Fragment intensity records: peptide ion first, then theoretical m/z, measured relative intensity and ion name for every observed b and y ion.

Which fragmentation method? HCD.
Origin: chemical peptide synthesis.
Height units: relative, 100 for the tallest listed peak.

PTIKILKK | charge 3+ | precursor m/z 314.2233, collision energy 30
147.113=72% y1
194.650=18% y3²⁺
199.108=68% b2
275.208=100% y2
312.192=14% b3
315.239=24% y5²⁺
371.781=31% y6²⁺
388.292=87% y3
422.305=32% y7²⁺
440.287=23% b4
501.376=71% y4
629.471=96% y5

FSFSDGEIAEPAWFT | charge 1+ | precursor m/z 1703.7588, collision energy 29
235.108=4% b2
267.134=3% y2
382.176=1% b3
453.213=12% y3
469.208=2% b4
524.250=1% y4
584.235=9% b5
621.303=100% y5
641.257=3% b6
750.346=14% y6
770.299=26% b7
821.383=4% y7
883.383=19% b8
934.467=1% y8
954.420=18% b9
1083.463=31% b10
1180.516=2% b11
1251.553=10% b12
1437.632=8% b13
1584.701=5% b14

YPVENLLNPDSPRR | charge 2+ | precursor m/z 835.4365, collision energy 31
175.119=35% y1
261.123=13% b2
360.192=5% b3
428.273=3% y3
489.234=11% b4
515.305=100% y4
591.323=19% y10²⁺
603.277=8% b5
655.844=8% y11²⁺
716.361=12% b6
727.385=15% y6
753.905=29% y13²⁺
829.445=8% b7
841.427=13% y7
943.488=11% b8
954.512=5% y8
1155.568=32% b10
1181.639=3% y10
1495.754=9% b13

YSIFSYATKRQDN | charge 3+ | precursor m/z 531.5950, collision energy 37
133.061=15% y1
248.088=4% y2
251.103=91% b2
376.146=4% y3
381.199=11% y6²⁺
416.717=28% y7²⁺
498.249=43% y8²⁺
532.247=33% y4
541.765=83% y9²⁺
598.287=7% b5
615.299=100% y10²⁺
660.342=28% y5
671.841=20% y11²⁺
715.357=28% y12²⁺
761.390=65% y6
832.427=80% y7
995.490=37% y8
1082.522=63% y9
1229.591=30% y10